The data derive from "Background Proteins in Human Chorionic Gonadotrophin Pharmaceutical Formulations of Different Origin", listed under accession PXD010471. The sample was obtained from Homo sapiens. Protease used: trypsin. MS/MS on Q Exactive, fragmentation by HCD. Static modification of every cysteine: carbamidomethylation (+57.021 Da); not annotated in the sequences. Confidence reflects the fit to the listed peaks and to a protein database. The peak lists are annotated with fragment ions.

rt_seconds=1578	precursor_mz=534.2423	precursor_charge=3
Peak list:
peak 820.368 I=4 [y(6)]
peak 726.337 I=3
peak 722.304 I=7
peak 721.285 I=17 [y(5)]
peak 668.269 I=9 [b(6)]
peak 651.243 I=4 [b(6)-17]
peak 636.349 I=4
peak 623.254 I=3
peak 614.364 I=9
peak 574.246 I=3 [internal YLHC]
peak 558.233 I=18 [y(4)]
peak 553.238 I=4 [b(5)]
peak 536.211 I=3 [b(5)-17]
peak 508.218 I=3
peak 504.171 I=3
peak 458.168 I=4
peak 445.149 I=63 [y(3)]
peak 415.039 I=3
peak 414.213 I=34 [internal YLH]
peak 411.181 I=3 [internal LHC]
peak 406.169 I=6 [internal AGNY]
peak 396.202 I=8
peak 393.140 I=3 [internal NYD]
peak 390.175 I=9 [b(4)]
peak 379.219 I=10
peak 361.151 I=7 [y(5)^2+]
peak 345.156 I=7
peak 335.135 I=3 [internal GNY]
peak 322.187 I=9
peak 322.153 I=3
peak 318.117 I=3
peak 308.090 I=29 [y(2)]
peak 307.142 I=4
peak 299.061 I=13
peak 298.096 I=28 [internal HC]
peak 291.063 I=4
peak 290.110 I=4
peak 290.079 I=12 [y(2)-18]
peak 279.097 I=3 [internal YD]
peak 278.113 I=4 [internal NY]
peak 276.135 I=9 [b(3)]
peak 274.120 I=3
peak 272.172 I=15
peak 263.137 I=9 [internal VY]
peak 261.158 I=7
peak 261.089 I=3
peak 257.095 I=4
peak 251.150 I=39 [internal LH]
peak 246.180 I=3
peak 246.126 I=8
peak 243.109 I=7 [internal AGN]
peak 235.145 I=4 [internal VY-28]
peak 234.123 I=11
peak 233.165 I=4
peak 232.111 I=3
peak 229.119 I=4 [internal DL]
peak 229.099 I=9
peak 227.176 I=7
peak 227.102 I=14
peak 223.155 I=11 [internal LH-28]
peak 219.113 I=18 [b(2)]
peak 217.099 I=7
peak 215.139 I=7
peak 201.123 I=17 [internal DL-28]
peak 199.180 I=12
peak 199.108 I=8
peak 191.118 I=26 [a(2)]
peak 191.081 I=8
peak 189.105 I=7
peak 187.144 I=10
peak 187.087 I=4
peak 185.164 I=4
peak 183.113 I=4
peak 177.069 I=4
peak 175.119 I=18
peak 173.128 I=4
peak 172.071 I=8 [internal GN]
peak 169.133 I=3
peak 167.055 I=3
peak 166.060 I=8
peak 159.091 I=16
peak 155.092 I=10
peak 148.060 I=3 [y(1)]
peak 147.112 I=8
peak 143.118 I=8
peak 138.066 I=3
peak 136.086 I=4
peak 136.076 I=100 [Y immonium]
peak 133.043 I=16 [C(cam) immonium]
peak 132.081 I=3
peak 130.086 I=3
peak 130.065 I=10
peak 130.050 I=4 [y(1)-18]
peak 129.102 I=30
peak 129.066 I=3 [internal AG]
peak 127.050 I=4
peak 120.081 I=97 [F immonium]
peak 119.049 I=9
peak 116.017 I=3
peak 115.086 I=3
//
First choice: FAGNYDLVYLHCE
Match probability: 0.99
Formula: C73H101N17O22S | Monoisotopic mass: 1599.7028 Da | Matched intensity: 60% | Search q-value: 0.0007 | From protein: Uromodulin (UMOD, P07911) | Protein positions: 555-567 | Organism: Homo sapiens | Cleavage: one end was not made by the enzyme